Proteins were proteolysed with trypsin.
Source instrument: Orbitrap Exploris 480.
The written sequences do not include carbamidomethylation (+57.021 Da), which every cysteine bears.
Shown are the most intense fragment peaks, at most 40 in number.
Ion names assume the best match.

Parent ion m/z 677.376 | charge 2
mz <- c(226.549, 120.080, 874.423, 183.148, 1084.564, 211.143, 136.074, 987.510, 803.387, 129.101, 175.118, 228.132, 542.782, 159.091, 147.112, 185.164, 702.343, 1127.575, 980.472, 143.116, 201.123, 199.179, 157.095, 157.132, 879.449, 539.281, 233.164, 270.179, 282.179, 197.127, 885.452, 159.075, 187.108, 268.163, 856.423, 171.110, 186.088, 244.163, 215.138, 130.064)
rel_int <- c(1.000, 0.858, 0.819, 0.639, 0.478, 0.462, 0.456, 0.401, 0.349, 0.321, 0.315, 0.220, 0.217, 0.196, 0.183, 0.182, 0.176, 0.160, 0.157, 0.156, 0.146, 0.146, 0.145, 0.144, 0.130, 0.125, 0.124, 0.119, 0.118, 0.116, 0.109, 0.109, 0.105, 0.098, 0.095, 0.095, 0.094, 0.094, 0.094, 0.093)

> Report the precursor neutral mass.
By the relation M = (m/z − 1.00728) × 2, M is 1352.737 Da.

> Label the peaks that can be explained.
147.11 is y1 +K, 539.28 is y5, 702.34 is y6 +Y, 803.39 is y7 +T, 874.42 is y8 +A, 987.51 is y9 +L, 1084.56 is y10 +P, 542.78 is y10(2+), 157.10 is b2 +VG, 270.18 is b3 +L, 856.42 is y8-18, 129.10 is a2, 143.12 is internal-GL-28, 159.08 is internal-GT, 171.11 is internal-GL, 183.15 is internal-LP-28, 211.14 is internal-LP, 268.16 is internal-GLP, 282.18 is internal-PLA, 120.08 is Imm-F, 136.07 is Imm-Y

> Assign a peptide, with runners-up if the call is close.
VGLPLATYFSGTK
How sure: 0.99

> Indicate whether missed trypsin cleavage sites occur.
Missed cleavages: none.